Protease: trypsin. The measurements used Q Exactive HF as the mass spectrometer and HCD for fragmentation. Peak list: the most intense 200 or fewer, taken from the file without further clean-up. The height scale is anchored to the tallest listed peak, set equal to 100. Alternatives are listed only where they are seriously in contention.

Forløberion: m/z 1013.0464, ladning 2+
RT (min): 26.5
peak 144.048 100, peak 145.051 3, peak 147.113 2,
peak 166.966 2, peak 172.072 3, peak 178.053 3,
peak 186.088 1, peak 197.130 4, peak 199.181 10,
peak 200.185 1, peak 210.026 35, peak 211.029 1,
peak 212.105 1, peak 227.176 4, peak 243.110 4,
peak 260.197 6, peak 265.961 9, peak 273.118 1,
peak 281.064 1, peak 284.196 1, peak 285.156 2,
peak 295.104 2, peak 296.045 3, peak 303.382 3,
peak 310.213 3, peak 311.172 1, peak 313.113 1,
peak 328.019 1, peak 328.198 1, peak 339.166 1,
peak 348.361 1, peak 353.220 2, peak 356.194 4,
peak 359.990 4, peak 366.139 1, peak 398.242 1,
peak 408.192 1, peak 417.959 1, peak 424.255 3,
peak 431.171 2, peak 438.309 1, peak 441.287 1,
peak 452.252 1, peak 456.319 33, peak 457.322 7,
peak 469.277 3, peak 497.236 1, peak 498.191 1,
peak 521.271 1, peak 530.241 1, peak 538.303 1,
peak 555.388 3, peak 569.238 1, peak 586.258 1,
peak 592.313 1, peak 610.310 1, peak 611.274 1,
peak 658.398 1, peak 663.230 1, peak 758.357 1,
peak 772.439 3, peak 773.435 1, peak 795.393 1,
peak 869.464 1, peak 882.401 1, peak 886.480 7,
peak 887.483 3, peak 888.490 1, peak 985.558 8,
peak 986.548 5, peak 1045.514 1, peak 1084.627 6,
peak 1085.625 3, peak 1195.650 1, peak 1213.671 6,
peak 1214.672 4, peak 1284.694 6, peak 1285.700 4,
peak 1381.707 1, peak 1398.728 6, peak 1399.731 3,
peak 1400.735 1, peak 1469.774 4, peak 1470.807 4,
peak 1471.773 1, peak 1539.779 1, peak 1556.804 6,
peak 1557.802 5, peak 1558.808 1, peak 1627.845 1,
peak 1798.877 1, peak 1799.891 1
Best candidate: LIGNASANAEVVNNCVPVLK
Match confidence: near certain
Modifications: none; Molecular formula: C87H149N25O28S; Precursor mass error: +2.9 ppm; Bond coverage: 17 of 19; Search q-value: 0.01; Precursor neutral mass: 2024.078 Da
Assignments:
- y1, 147.113
- y2, 260.197
- y4, 456.319
- y5, 555.388
- y6, 658.398
- y7, 772.439
- y8, 886.480
- y9, 985.558
- y10, 1084.627
- y11, 1213.671
- y12, 1284.694
- y13, 1398.728
- y14, 1469.774
- y15, 1556.804
- y16, 1627.845
- y18, 1798.877
- b2, 227.176
- b3, 284.196
- b4, 398.242
- b5, 469.277
- y4-H2O, 438.309
- y8-NH3, 869.464
- y11-H2O, 1195.650
- y13-NH3, 1381.707
- y15-NH3, 1539.779
- b5-NH3, 452.252
- b6-H2O, 538.303
- b7-NH3, 610.310
- b9-NH3, 795.393
- a2, 199.181
- int. GNA, 243.110
- int. NAS, 273.118
- int. IGN, 285.156
- int. PVL, 310.213
- int. IGNA, 356.194
- int. VNNC, 431.171
- a2 M+1, 200.185
- y4 M+1, 457.322
- y8 M+1, 887.483
- y8 M+2, 888.490
- y10 M+1, 1085.625
- y11 M+1, 1214.672
- y12 M+1, 1285.700
- y13 M+1, 1399.731
- y13 M+2, 1400.735
- y15 M+1, 1557.802
- y15 M+2, 1558.808
- y18 M+1, 1799.891